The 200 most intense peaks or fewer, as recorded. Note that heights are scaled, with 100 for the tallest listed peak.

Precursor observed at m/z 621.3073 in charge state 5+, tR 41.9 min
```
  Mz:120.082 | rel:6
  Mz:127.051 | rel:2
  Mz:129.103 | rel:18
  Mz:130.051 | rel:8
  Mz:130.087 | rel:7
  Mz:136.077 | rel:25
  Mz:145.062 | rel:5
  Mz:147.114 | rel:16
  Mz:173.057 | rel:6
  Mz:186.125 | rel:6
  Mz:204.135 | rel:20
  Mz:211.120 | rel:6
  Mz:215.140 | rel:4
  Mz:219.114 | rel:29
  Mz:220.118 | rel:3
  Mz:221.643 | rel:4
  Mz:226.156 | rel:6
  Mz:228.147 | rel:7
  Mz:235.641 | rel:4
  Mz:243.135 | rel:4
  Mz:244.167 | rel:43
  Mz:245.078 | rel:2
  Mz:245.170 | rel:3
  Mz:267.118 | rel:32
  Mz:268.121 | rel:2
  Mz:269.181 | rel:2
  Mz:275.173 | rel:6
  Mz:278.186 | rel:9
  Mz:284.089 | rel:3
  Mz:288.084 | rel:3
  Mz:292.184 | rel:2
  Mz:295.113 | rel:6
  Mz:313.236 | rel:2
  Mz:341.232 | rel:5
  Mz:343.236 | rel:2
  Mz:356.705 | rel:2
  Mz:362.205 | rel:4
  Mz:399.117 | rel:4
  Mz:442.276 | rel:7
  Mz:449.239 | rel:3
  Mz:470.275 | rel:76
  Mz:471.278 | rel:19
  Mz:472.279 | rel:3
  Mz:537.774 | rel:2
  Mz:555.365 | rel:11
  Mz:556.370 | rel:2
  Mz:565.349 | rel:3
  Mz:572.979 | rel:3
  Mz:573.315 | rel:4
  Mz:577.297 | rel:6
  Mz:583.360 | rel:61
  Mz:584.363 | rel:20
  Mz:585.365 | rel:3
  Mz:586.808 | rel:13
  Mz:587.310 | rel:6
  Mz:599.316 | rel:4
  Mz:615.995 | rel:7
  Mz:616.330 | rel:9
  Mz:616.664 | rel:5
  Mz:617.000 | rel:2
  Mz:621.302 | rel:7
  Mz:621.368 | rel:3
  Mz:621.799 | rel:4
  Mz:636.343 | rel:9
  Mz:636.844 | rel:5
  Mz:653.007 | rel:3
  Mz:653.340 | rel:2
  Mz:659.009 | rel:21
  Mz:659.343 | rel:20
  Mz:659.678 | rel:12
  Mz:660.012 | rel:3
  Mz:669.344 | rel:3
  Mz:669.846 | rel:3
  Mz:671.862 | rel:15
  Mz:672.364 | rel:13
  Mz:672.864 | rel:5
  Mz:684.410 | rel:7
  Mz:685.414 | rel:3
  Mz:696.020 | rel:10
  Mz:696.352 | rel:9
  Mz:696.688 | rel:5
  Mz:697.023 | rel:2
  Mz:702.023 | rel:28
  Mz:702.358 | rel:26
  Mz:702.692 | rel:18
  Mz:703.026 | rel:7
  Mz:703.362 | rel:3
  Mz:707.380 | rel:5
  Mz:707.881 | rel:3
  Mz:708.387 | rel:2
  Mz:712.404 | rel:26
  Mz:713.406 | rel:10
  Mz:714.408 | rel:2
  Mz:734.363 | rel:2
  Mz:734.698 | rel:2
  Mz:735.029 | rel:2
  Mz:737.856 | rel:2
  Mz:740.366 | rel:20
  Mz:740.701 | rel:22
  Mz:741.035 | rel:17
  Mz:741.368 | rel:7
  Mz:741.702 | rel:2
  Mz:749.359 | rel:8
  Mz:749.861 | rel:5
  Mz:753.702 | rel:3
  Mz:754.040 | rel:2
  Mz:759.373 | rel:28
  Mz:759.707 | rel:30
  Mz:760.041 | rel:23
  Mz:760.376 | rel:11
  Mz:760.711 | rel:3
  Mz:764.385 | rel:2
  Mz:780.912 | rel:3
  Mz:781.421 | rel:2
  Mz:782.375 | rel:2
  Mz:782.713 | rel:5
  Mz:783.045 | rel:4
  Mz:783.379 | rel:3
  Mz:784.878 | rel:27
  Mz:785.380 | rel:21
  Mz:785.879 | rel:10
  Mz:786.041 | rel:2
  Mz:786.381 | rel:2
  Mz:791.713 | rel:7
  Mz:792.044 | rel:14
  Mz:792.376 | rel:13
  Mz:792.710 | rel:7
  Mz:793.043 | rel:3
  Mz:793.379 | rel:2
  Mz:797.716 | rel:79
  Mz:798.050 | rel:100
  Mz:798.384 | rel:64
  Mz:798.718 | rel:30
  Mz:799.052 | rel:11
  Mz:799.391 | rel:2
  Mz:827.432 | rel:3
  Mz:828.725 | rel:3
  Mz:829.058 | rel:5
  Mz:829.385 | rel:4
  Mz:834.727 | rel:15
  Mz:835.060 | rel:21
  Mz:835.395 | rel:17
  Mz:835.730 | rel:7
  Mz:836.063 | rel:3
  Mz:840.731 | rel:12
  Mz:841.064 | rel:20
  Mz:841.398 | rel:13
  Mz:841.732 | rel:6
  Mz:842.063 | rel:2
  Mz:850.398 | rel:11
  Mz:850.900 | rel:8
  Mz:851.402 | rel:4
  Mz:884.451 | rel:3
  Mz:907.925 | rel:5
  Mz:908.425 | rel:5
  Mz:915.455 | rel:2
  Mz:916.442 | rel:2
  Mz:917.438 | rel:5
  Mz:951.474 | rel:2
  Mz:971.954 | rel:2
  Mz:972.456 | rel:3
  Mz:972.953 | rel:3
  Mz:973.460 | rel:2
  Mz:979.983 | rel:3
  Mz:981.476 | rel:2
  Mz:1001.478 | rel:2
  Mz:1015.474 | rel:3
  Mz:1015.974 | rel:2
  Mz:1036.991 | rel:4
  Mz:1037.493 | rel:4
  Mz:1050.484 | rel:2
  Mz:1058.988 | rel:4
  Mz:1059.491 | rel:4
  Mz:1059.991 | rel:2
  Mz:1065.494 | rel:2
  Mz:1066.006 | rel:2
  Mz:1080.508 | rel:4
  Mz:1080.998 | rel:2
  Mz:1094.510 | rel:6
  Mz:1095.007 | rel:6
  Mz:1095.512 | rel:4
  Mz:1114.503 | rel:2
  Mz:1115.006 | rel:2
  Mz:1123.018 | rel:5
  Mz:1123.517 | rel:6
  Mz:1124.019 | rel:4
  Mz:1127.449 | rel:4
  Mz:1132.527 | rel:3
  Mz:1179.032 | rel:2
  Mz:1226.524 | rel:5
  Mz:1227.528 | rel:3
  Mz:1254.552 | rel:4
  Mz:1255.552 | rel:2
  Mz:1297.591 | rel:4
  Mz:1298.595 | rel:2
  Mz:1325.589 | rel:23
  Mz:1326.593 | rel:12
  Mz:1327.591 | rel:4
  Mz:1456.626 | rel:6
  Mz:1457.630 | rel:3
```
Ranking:
1. ARIELEN[Deamidated]GDEEERFAAVVRPQDGASSAGK 0.98
PTMs: deamidation on N7
Calculated monoisotopic mass: 3101.5014 Da
Mass error: -0.4 ppm
Matched intensity: 64%
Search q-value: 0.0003
Source protein: Ataxin-2-like protein (LOC113495904, A0A7E5VQT9)
Residues the ladder does not order: A1-R2, V18-R19, P20-D22, G23-A24
Peak assignments:
147.114,y1 +K
204.135,y2 +G
275.173,y3 +A
362.205,y4 +S
449.239,y5 +S
577.297,y7 +GA
917.438,y10 +PQD
586.808,y12^2 +VR
636.343,y13^2 +V
671.862,y14^2 +A
707.380,y15^2 +A
780.912,y16^2 +F
572.979,y17^3 +R
615.995,y18^3 +E
659.009,y19^3 +E
702.023,y20^3 +E
740.366,y21^3 +D
759.373,y22^3 +G
797.716,y23^3 +N[Deamidated]
840.731,y24^3 +E
228.147,b2 +AR
341.232,b3 +I
470.275,b4 +E
235.641,b4^2
583.360,b5 +L
292.184,b5^2
712.404,b6 +E
356.705,b6^2
827.432,b7 +N[Deamidated]
884.451,b8 +G
129.103,y1-18
130.087,y1-17
186.125,y2-18
211.120,b2-17
565.349,b5-18
981.476,b9-18
907.925,b16-17^2
313.236,a3
555.365,a5
684.410,a6
145.062,int. N[Deamidated]G-28
173.057,int. N[Deamidated]G
215.140,int. IE-28
219.114,int. FA
243.135,int. IE
245.078,int. EN[Deamidated]
288.084,int. N[Deamidated]GD
120.082,immonium F
220.118,int. FA M+1
471.278,b4 M+1
472.279,b4 M+2
556.370,a5 M+1
573.315,y17^3 M+1
584.363,b5 M+1
585.365,b5 M+2
587.310,y12^2 M+1
616.330,y18^3 M+1
616.664,y18^3 M+2
617.000,y18^3 M+3
636.844,y13^2 M+1
659.343,y19^3 M+1
659.678,y19^3 M+2
660.012,y19^3 M+3
672.364,y14^2 M+1
672.864,y14^2 M+2
685.414,a6 M+1
702.358,y20^3 M+1
702.692,y20^3 M+2
703.026,y20^3 M+3
707.881,y15^2 M+1
708.387,y15^2 M+2
713.406,b6 M+1
714.408,b6 M+2
740.701,y21^3 M+1
741.035,y21^3 M+2
741.368,y21^3 M+3
759.707,y22^3 M+1
760.041,y22^3 M+2
760.376,y22^3 M+3
781.421,y16^2 M+1
798.050,y23^3 M+1
798.384,y23^3 M+2
798.718,y23^3 M+3
841.064,y24^3 M+1
841.398,y24^3 M+2
841.732,y24^3 M+3
908.425,b16-17^2 M+1

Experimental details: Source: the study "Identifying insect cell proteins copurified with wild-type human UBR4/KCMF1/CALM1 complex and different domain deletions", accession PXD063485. Origin (species): Trichoplusia ni. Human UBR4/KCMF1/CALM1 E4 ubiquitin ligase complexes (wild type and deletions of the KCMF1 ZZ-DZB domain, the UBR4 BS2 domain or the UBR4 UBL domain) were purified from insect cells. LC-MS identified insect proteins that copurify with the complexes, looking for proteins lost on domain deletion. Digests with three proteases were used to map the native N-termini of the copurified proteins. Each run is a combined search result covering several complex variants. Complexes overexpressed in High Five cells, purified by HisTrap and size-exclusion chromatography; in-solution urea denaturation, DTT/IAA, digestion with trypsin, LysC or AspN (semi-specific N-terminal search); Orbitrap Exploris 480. Conditions of this sample: strain: High Five cells; material: purified recombinant human UBR4/KCMF1/CALM1 complex with copurified insect proteins; extract: HisTrap affinity and size-exclusion purification. Protease for the digest: trypsin. How were the spectra acquired? On Orbitrap Exploris 480, using HCD.